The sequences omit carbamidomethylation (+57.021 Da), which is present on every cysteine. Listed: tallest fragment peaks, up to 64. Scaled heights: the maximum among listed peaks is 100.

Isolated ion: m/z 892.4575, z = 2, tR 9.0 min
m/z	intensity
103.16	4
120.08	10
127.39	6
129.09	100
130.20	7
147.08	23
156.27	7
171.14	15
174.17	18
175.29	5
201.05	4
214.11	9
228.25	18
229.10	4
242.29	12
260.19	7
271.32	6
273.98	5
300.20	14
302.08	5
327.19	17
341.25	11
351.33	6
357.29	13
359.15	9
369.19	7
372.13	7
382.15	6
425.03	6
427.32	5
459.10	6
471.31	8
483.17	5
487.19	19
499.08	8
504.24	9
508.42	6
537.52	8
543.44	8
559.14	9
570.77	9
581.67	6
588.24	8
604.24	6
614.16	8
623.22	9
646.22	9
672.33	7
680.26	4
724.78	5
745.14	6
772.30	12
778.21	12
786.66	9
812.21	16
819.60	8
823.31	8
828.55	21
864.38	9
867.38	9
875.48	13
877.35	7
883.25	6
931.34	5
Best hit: KAASETTTSEGLSNFLK
Match confidence: 0.99
Runners-up: nothing close
Molecular formula: C76H126N20O29; Calculated mass: 1782.9000 Da; Precursor mass error: +0.3 ppm; Intensity explained: 40%; Neutral mass: 1782.900 Da; Residues the ladder does not order: S4-E5, T7-S9, G11-F15
Interpreted peaks: {"y1+": 147.08, "y2+": 260.19, "y7+": 778.21, "y16++": 828.55, "b3+": 271.32, "b5+": 487.19, "b6+": 588.24, "b9+": 877.35, "y1-H2O+": 129.09, "y4-NH3+": 504.24, "b4-NH3+": 341.25, "b7-NH3+": 672.33, "b8-H2O+": 772.30, "a5+": 459.10, "b16++ or y16-H2O++": 819.60, "immonium F": 120.08}

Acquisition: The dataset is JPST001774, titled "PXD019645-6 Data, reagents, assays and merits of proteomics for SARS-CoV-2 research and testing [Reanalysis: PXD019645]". Cleaved with trypsin. Which instrument? Orbitrap Fusion Lumos. The fragment scans are low resolution (about ±0.5 m/z).